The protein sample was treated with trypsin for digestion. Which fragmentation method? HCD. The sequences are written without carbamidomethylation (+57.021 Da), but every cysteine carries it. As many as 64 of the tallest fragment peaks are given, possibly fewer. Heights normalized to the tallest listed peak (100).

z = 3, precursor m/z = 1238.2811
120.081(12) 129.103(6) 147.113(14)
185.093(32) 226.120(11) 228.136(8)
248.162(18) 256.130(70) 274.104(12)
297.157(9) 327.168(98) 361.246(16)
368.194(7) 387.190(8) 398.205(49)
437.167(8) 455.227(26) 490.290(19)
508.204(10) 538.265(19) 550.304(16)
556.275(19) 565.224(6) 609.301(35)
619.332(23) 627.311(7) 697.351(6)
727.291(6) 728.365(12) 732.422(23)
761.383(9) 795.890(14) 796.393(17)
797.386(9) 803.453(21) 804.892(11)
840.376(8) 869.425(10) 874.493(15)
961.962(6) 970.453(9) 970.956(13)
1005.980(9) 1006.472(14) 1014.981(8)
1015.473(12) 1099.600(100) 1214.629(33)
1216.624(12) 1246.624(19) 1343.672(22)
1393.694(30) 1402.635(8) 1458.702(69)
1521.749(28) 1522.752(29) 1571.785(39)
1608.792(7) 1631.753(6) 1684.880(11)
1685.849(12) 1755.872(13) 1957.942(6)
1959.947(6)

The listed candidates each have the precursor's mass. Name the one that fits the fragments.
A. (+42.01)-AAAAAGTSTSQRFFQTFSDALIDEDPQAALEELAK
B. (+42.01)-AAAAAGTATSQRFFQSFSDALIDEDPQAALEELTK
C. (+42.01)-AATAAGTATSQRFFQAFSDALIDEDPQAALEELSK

B, sequence (+42.01)-AAAAAGTATSQRFFQSFSDALIDEDPQAALEELTK. Match counts for b and y ions: 7 for A, 31 for B and 2 for C.

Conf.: secure, 99%
Peak identities: [(120.081, "immonium F"), (129.103, "y1-H2O"), (147.113, "y1"), (185.093, "b2"), (226.120, "int. PQ"), (228.136, "a3"), (248.162, "y2"), (256.130, "b3"), (274.104, "int. SDA"), (297.157, "int. PQA"), (327.168, "b4"), (361.246, "y3"), (368.194, "int. PQAA"), (387.190, "int. SDAL"), (398.205, "b5"), (437.167, "int. SFSD"), (455.227, "b6"), (490.290, "y4"), (538.265, "b7-H2O"), (550.304, "y10++"), (556.275, "b7"), (609.301, "b8-H2O"), (619.332, "y5"), (627.311, "b8"), (697.351, "b14++"), (728.365, "b9"), (732.422, "y6"), (761.383, "b15++"), (795.890, "b16-H2O++"), (796.393, "b16-H2O++ iso1"), (797.386, "b10-H2O"), (803.453, "y7"), (804.892, "b16++"), (869.425, "b17-H2O++"), (874.493, "y8"), (970.453, "b19-H2O++"), (970.956, "b19-NH3++"), (1005.980, "b20-H2O++"), (1006.472, "b20-NH3++"), (1014.981, "b20++"), (1099.600, "y10"), (1214.629, "y11"), (1246.624, "b13"), (1343.672, "y12"), (1393.694, "b14"), (1458.702, "y13"), (1521.749, "b15"), (1522.752, "b15 iso1"), (1571.785, "y14"), (1608.792, "b16"), (1684.880, "y15")]